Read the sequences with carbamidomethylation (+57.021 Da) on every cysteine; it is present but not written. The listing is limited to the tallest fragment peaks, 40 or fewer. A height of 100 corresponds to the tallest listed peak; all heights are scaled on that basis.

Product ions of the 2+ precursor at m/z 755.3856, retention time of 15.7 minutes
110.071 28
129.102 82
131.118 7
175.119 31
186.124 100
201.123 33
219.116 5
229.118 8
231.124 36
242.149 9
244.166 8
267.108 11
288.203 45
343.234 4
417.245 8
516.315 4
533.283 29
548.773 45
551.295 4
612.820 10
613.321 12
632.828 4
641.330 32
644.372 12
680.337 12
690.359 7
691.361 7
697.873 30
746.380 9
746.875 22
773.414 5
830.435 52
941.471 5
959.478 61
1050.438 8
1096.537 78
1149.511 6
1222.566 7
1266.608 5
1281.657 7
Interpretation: DIGKHEGEQVELR
How sure: 99%
Not ruled out: none close
Modifications: none
Molecular formula: C63H104N20O23
Precursor error: -1.1 ppm
Matched intensity: 79%
Backbone bonds with an ion: 12 of 12
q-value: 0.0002
Protein: Asparagine--tRNA ligase (asnS, B5Y849)
Location: 6-18
Taxon: Coprothermobacter proteolyticus
Order not fixed by the main ion series: none
Marked peaks:
y1 175.119
y2 288.203
y3 417.245
y4 516.315
y5 644.372
y6 773.414
y7 830.435
y8 959.478
y9 1096.537
y9^2+ 548.773
y10^2+ 612.820
y11 1281.657
y11^2+ 641.330
y12^2+ 697.873
b2 229.118
b5 551.295
b6 680.337
b11 1222.566
y8-18 941.471
b5-18 533.283
a2 201.123
p-18^2+ 746.380
p-17^2+ 746.875
internal GK 186.124
internal HE 267.108
H immonium 110.071
y10^2+ isotope 613.321

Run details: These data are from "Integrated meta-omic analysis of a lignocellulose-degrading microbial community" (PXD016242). Experimental condition: organism: SEM1b microbial consortium (Ruminiclostridium thermocellum, Coprothermobacter proteolyticus, Methanothermobacter thermautotrophicus and others); material: cells from culture; medium: spruce cellulose medium; time: 23 h. Proteins were proteolysed with trypsin. Which instrument and fragmentation? Q Exactive and HCD.